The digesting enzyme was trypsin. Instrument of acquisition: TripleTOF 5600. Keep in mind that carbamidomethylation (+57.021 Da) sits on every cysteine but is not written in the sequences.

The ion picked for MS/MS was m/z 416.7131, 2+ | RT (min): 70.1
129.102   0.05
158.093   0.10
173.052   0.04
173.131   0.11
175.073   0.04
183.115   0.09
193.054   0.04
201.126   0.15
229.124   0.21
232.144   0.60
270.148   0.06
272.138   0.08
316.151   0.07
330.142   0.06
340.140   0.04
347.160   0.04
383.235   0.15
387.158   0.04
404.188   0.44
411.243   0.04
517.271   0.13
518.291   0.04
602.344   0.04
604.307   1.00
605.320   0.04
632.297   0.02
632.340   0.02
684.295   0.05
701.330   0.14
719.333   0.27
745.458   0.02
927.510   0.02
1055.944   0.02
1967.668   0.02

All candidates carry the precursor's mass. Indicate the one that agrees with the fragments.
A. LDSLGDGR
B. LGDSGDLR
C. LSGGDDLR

Candidate A: LDSLGDGR.

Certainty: confident
Ions assigned: y1-NH3 (158.093) | a2 (201.126) | y2 (232.144) | b3 (316.151) | y3-NH3 (330.142) | y4-NH3 (387.158) | y4 (404.188) | y5 (517.271) | y6 (604.307) | y7-H2O (701.330) | y7 (719.333)